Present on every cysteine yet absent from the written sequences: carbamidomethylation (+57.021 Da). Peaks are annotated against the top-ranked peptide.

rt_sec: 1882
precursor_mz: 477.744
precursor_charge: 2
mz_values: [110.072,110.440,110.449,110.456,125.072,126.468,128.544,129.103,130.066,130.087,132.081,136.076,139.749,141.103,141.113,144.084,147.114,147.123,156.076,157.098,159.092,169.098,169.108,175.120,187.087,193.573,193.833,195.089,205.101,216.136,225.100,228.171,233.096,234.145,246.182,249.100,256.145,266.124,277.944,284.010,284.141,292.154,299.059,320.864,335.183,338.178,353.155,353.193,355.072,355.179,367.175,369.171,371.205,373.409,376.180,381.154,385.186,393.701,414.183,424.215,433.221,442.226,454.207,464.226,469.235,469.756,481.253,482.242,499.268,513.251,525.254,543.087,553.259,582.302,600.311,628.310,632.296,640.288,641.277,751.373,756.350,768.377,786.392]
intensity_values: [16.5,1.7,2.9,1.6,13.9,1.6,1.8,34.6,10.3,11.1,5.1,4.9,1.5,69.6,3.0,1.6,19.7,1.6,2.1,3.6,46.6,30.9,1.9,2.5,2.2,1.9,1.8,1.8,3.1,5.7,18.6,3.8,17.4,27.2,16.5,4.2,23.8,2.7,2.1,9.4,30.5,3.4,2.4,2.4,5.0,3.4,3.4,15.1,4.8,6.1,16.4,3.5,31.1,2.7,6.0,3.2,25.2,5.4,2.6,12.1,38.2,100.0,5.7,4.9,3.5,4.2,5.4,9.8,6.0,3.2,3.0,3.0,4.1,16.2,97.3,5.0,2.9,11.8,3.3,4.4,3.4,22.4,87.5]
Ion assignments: 147.114: y1+ +K; 234.145: y2+ +S; 371.205: y3+ +H; 499.268: y4+ +Q; 600.311: y5+ +T; 786.392: y6+ +W; 393.701: y6++; 442.226: y7++ +P; 169.098: b2+ +AP; 355.179: b3+ +W; 129.103: y1-H2O+; 130.087: y1-NH3+; 216.136: y2-H2O+; 353.193: y3-H2O+; 481.253: y4-H2O+; 482.242: y4-NH3+; 582.302: y5-H2O+; 768.377: y6-H2O+; 385.186: y6-NH3++; 433.221: y7-H2O++; 141.103: a2+; 469.235: prec-NH3++; 225.100: int(HS); 256.145: int(PW-CO); 266.124: int(QH); 284.141: int(PW); 353.155: int(QHS); 367.175: int(TQH); 454.207: int(TQHS); 110.072: imm. H; 159.092: imm. W
Best match: APWTQHSK [confident]
Modifications: none; Formula: C43H63N13O12; Calculated mass: 953.4719 Da; Backbone bonds with an ion: 7 of 7; From protein: Polyphosphoinositide phosphatase (FIG4, Q92562); Position in protein: 561-568; Observed mass: 953.473 Da; Residues whose order the peaks leave open: none

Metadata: This one is from Homo sapiens. Which fragmentation method? HCD.